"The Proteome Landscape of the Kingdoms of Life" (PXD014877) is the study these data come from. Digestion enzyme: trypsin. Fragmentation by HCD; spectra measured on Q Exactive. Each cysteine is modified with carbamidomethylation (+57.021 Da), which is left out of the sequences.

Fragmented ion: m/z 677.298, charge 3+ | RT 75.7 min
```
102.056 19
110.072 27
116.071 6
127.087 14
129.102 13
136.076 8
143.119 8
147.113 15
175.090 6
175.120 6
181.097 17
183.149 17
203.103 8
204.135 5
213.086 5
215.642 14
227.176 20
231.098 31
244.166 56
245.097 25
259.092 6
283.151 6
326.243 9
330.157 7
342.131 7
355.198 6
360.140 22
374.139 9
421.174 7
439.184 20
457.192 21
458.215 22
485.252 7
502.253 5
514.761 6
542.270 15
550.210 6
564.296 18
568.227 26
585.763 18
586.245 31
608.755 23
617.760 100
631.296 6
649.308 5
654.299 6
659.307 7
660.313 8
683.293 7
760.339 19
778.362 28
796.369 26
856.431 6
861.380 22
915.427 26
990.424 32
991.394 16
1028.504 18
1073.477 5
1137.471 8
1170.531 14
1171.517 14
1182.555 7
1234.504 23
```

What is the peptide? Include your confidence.
EPTEEPLPM[+15.9949]ETEEEEPK
ID confidence: confident

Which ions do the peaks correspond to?
147.113 is y1, 244.166 is y2, 502.253 is y4, 631.296 is y5, 760.339 is y6, 861.380 is y7, 990.424 is y8, 1137.471 is y9, 1234.504 is y10, 617.760 is y10^2, 457.192 is b4, 586.245 is b5, 683.293 is b6, 796.369 is b7, 129.102 is y1-18, 355.198 is y3-18, 585.763 is y10-64^2, 608.755 is y10-18^2, 439.184 is b4-18, 568.227 is b5-18, 778.362 is b7-18, 102.056 is a1, 203.103 is internal TE-28, 213.086 is internal TE-18, 231.098 is internal TE, 245.097 is internal PM[+15.9949], 259.092 is internal EE, 342.131 is internal TEE-18, 360.140 is internal TEE, 374.139 is internal PM[+15.9949]E

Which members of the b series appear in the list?
b4, b5, b6 and b7.

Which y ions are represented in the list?
y1, y2, y4, y5, y6, y7, y8, y9 and y10.

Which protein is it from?
Transcription elongation regulator 1 (TCERG1, A0A8V0YLI3, Gallus gallus), residues 394 to 410.

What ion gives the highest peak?
Ion: y10^2. m/z: 617.760. Corresponds to the last 10 residues (PMETEEEEPK), charge 2+.